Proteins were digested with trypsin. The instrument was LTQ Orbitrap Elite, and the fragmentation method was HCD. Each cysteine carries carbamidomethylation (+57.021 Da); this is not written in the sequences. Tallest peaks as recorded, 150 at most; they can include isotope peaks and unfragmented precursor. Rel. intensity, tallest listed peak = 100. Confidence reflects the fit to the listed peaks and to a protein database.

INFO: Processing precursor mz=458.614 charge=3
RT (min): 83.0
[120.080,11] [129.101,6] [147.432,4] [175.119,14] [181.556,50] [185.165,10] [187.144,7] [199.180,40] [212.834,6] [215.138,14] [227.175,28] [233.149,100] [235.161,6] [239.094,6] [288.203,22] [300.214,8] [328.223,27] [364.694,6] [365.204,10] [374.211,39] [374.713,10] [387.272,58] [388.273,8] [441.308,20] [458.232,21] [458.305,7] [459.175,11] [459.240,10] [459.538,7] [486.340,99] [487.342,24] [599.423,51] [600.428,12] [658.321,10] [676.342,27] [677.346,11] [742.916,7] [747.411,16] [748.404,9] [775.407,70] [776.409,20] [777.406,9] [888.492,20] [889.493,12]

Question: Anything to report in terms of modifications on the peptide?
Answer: No reportable modification.

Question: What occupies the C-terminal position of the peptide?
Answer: That is arginine (R).

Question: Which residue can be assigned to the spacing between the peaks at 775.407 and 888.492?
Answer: The gap comes to 113.085. The residue that fits is leucine or isoleucine (L/I), residue mass 113.084.

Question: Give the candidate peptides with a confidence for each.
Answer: FLRGDSVIVVLR
P(correct): 99%
Lower-ranked matches: none close

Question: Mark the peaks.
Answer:
* 486.340 = y4
* 775.407 = b7
* 387.272 = y3
* 599.423 = y5
* 676.342 = b6
* 487.342 = y4+i
* 288.203 = y2
* 888.492 = b8
* 776.409 = b7+i
* 747.411 = a7
* 175.119 = y1
* 600.428 = y5+i
* 889.493 = b8+i
* 120.080 = imm F
* 677.346 = b6+i
* 777.406 = b7+2i
* 300.214 = y5^2
* 388.273 = y3+i
* 235.161 = y4-17^2

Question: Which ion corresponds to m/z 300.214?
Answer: The ion at m/z 300.214 is y5^2, corresponding to the last 5 residues (IVVLR), charge 2+.

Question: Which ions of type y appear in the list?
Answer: y1, y2, y3, y4 and y5.